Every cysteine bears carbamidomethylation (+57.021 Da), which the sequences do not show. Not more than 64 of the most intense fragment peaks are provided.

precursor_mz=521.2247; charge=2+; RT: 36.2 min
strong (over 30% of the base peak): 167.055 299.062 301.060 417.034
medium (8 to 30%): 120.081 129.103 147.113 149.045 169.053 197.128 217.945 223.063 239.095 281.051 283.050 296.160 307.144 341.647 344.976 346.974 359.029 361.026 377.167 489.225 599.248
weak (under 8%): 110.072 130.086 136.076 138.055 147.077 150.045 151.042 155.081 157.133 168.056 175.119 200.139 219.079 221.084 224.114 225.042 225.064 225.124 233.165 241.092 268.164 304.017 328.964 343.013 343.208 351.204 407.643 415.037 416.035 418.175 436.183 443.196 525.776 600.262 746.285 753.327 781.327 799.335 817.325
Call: (pyro)-QLAM(ox)YECK (0.99)
Mods: cyclisation to pyroglutamate on the N-terminus and oxidation on M4 | Elemental formula: C44H68N10O15S2 | Share of listed intensity explained: 22% | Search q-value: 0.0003 | From protein: Insulin-induced gene 2 protein (INSIG2, Q9Y5U4) | Species: Homo sapiens
Marked peaks: y1-H2O at 129.10 | y1-NH3 at 130.09 | immonium Y at 136.08 | y1 at 147.11 | a2 at 197.13 | b2 at 225.12 | a3 at 268.16 | b3 at 296.16 | y2 at 307.14 | y3-H2O at 418.18 | y3 at 436.18 | b4 at 443.20 | precursor-CH4SO^2 at 489.23 | y4 at 599.25 | y5 at 746.29 | y6-CH4SO at 753.33 | y6 at 817.33

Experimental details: Origin (species): Homo sapiens. Peptides were generated by digestion with trypsin. Spectra were recorded on Q Exactive using HCD fragmentation.